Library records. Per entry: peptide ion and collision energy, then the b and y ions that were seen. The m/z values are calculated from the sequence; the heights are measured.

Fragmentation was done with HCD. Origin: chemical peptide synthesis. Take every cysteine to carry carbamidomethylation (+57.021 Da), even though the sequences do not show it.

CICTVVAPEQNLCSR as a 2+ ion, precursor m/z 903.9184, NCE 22
262.1510 (I=1) y2
274.1220 (I=5) b2
422.1816 (I=4) y3
434.1526 (I=9) b3
535.2003 (I=8) b4
634.2687 (I=24) b5
649.3086 (I=3) y5
733.3372 (I=31) b6
767.3610 (I=9) y13 2+
777.3672 (I=2) y6
804.3743 (I=32) b7
906.4098 (I=1) y7
1003.4626 (I=100) y8
1074.4996 (I=67) y9
1173.5681 (I=59) y10
1272.6365 (I=7) y11
1373.6842 (I=6) y12
1385.6552 (I=2) b12
1533.7148 (I=5) y13

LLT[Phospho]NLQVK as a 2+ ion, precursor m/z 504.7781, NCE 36
147.1128 (I=91) y1
227.1754 (I=66) b2
246.1812 (I=78) y2
301.1870 (I=3) y5 2+
374.2398 (I=77) y3
408.1894 (I=10) b3
487.3239 (I=78) y4
522.2324 (I=8) b4
601.3668 (I=100) y5
782.3808 (I=13) y6
895.4648 (I=7) y7

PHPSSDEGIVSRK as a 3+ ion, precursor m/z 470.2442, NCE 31
147.1128 (I=6) y1
235.1190 (I=72) b2
245.1608 (I=10) y4 2+
301.7029 (I=3) y5 2+
303.2139 (I=1) y2
311.1350 (I=4) b6 2+
330.2136 (I=6) y6 2+
375.6563 (I=3) b7 2+
390.2459 (I=19) y3
394.7349 (I=3) y7 2+
404.1670 (I=5) b8 2+
489.3144 (I=49) y4
495.7644 (I=4) y9 2+
506.2358 (I=1) b5
539.2804 (I=9) y10 2+
587.8068 (I=100) y11 2+
602.3984 (I=6) y5
621.2627 (I=8) b6
656.3362 (I=4) y12 2+
659.4199 (I=18) y6
788.4625 (I=7) y7
807.3268 (I=25) b8
903.4894 (I=3) y8
920.4108 (I=4) b9
990.5214 (I=10) y9
1077.5535 (I=9) y10

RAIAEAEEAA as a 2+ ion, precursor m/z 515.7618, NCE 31
161.0921 (I=39) y2
271.1583 (I=2) b5 2+
290.1347 (I=3) y3
306.6768 (I=9) b6 2+
341.2296 (I=6) b3
371.1981 (I=28) b7 2+
412.2667 (I=8) b4
435.7194 (I=10) b8 2+
541.3093 (I=38) b5
612.3464 (I=49) b6
741.3890 (I=83) b7
870.4316 (I=100) b8
941.4687 (I=6) b9